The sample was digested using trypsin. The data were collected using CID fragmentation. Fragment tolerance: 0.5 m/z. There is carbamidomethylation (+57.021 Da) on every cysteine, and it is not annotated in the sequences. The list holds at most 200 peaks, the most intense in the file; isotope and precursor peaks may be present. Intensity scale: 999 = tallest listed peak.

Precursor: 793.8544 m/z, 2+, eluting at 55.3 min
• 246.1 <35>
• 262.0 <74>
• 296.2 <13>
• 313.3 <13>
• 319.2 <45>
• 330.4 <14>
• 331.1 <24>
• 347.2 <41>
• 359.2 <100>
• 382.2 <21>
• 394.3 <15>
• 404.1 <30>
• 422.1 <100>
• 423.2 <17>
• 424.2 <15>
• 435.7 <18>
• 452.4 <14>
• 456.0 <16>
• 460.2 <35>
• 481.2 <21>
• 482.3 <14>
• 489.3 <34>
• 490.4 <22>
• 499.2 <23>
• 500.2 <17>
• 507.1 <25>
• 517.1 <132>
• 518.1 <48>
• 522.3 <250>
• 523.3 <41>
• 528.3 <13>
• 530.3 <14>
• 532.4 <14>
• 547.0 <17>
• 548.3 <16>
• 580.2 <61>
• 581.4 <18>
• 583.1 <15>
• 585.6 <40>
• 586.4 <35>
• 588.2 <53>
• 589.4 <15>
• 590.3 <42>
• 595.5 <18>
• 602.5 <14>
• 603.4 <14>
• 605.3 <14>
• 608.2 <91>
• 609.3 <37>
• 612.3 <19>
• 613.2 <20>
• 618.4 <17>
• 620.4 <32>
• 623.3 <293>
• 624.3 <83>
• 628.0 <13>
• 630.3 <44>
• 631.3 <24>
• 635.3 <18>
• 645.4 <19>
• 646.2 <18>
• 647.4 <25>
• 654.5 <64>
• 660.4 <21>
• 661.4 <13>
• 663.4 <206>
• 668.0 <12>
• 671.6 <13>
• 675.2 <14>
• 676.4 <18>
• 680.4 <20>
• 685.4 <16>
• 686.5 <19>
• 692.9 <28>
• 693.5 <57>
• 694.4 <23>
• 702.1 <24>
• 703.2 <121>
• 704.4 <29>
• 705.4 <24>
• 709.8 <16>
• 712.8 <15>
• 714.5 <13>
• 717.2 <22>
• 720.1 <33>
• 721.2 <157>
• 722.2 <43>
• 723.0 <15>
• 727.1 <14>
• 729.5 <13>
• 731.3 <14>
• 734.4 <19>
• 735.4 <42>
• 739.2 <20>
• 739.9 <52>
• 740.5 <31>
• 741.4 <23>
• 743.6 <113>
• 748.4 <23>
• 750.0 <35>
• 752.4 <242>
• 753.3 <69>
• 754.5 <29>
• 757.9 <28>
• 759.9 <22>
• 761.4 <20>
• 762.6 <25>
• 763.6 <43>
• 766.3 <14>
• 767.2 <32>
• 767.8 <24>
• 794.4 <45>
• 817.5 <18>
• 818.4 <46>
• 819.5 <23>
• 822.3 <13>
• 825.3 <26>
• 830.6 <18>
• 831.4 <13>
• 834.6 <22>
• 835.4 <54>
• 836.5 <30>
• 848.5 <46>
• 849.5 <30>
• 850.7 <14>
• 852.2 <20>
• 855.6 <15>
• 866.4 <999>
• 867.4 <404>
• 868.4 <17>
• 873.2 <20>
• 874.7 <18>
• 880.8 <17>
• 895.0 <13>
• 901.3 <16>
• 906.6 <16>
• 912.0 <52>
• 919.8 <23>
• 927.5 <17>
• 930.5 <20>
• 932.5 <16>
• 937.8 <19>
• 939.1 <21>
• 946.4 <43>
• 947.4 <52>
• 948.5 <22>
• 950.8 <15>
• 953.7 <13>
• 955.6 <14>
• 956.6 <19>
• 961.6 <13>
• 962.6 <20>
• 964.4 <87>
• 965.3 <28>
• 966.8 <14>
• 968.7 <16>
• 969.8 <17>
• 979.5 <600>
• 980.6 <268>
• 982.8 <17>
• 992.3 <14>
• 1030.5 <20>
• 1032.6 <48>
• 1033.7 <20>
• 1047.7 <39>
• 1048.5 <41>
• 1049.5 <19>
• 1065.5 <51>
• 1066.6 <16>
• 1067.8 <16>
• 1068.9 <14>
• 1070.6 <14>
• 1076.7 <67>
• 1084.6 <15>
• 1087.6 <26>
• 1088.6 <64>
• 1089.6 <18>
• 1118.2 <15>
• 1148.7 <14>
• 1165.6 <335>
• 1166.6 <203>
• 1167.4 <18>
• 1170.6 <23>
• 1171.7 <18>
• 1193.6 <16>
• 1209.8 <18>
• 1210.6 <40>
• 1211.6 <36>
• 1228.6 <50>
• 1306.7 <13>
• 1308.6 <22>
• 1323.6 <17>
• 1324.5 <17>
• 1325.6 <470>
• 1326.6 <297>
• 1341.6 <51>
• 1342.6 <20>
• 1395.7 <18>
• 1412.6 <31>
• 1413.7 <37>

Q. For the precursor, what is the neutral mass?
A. The expression (m/z − 1.00728) × 2 evaluates to 1585.694 Da.

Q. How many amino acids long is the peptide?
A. A total of 12 residues.

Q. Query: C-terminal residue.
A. Arginine (R).

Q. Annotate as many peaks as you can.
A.
246.1	y_2
359.2	y_3
522.3	y_4
623.3	y_5
752.4	y_6
866.4	y_7
979.5	y_8
1165.6	y_9
1325.6	y_10
663.4	y_10²⁺
743.6	y_11²⁺
262.0	b_2
422.1	b_3
608.2	b_4
721.2	b_5
835.4	b_6
964.4	b_7
1065.5	b_8
1228.6	b_9
1341.6	b_10
1412.6	b_11
848.5	y_7-H2O
404.1	b_3-H2O
590.3	b_4-H2O
703.2	b_5-H2O
946.4	b_7-H2O
947.4	b_7-NH3
580.2	a_4
423.2	b_3 iso1
523.3	y_4 iso1
609.3	b_4 iso1
624.3	y_5 iso1
704.4	b_5-H2O iso1
722.2	b_5 iso1
753.3	y_6 iso1
836.5	b_6 iso1
867.4	y_7 iso1
948.5	b_7-NH3 iso1
965.3	b_7 iso1
980.6	y_8 iso1
1066.6	b_8 iso1
1166.6	y_9 iso1
1326.6	y_10 iso1
1342.6	b_10 iso1

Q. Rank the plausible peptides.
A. TCCWINETYLAR
Confidence: 99%

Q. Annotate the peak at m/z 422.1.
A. m/z 422.1 is assigned as b_3, that is, the first 3 residues (TCC), charge 1+.

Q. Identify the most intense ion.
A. The ion y_7 gives the peak at m/z 866.4; it corresponds to the last 7 residues (NETYLAR), charge 1+.